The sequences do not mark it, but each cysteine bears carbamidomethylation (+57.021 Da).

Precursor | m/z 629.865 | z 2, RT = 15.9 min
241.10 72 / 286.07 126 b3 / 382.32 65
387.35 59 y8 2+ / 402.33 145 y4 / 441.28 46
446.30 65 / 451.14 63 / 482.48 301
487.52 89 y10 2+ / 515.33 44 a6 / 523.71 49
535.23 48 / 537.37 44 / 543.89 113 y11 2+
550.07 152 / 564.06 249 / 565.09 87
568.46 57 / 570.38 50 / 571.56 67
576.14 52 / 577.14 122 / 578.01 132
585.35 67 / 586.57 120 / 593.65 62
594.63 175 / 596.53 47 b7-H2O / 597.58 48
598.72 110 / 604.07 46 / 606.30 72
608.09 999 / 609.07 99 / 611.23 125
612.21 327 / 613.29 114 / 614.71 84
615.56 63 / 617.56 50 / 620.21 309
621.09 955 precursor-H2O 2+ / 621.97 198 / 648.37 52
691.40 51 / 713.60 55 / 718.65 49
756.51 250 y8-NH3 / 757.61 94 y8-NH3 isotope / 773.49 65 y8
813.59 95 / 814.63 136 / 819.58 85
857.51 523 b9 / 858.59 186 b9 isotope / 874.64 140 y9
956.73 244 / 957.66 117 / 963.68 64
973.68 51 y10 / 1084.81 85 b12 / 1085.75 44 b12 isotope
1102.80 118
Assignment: TAIVTGASRGIGR [0.99]
Explained intensity: 34% | Cleavages seen: 6 of 12 | Neutral mass: 1257.715 Da | Order not shown by the fragments: T1-A2, G6-R9, G10-G12

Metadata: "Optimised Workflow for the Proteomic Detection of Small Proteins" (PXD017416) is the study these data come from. Derived from Bacillus subtilis subsp. subtilis str. 168. Experimental condition: strain: 168 trp+; material: cells (intracellular proteins); extract: Lys-C digest; method: LTQ Orbitrap Elite, CID. The technique used to fragment the peptides was CID. Fragments were measured at unit resolution, so match them within 0.5 m/z.